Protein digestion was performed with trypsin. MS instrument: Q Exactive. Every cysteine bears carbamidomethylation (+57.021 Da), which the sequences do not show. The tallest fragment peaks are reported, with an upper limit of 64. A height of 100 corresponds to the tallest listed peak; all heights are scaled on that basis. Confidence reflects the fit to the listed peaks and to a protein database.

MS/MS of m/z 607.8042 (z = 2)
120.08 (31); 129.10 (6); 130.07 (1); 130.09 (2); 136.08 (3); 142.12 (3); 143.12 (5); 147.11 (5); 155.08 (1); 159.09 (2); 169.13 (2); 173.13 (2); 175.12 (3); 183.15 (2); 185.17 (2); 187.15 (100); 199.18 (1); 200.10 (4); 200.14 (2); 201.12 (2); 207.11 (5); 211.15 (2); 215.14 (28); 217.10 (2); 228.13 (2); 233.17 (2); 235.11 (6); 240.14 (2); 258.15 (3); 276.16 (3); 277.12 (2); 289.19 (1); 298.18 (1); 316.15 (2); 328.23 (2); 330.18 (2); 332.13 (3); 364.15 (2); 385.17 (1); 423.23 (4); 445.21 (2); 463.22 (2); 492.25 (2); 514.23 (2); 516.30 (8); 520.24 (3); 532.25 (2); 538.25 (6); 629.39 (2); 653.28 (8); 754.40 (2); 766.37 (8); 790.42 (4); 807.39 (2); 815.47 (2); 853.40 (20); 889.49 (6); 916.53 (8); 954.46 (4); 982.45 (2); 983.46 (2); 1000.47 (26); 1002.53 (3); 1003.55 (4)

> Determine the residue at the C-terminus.
Lysine (K)

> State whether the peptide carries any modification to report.
Yes, the peptide carries formylation on S7.

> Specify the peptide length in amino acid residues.
10 amino acid residues.

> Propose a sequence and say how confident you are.
TLFSLDS(fo)FEK, fairly confident, 90%

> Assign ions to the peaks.
120.08 -> Imm-F | 129.10 -> y1-H2O | 130.09 -> y1-NH3 | 147.11 -> y1 | 173.13 -> internal SL-CO | 187.15 -> a2 | 201.12 -> internal SL | 207.11 -> internal FS-CO | 215.14 -> b2 | 217.10 -> internal FS-H2O | 235.11 -> internal FS | 258.15 -> y2-H2O | 276.16 -> y2 | 277.12 -> internal FE | 316.15 -> internal SLD | 423.23 -> y3 | 463.22 -> internal FSLD | 520.24 -> y4-H2O | 538.25 -> y4 | 653.28 -> y5 | 766.37 -> y6 | 853.40 -> y7 | 982.45 -> y8-H2O | 1000.47 -> y8

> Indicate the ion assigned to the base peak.
The peak at m/z 187.15 is a2: the first 2 residues (TL), charge 1+, minus CO.

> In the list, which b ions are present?
b2.

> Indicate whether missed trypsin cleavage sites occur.
No site was missed.

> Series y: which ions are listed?
y1, y2, y3, y4, y5, y6, y7 and y8.